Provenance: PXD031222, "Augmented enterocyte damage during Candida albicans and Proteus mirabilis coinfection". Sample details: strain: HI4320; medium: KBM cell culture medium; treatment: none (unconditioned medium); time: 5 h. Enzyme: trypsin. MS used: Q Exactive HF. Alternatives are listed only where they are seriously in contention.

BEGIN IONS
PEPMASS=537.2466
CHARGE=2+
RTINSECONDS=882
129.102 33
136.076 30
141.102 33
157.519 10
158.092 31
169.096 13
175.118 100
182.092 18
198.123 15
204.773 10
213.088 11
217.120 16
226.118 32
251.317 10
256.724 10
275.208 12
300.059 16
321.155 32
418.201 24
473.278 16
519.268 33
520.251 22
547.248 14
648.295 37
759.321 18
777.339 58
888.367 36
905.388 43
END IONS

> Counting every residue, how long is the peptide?
9 residues in total.

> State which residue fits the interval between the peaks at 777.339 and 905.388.
Here the gap is 128.049, a match for glutamine (Q) with its residue mass of 128.059.

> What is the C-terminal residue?
That is arginine (R).

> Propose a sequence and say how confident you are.
APQETEQDR (confidence 0.99)

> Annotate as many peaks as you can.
{"175.118": "y1", "777.339": "y6", "905.388": "y7", "648.295": "y5", "888.367": "y7-NH3", "141.102": "a2", "226.118": "int(PQ)", "158.092": "y1-NH3", "418.201": "y3", "759.321": "y6-H2O", "198.123": "int(PQ-CO)", "547.248": "y4", "169.096": "b2"}

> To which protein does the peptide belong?
Leucine--tRNA ligase (leuS, B4EV14, Proteus mirabilis), residues 739 to 747.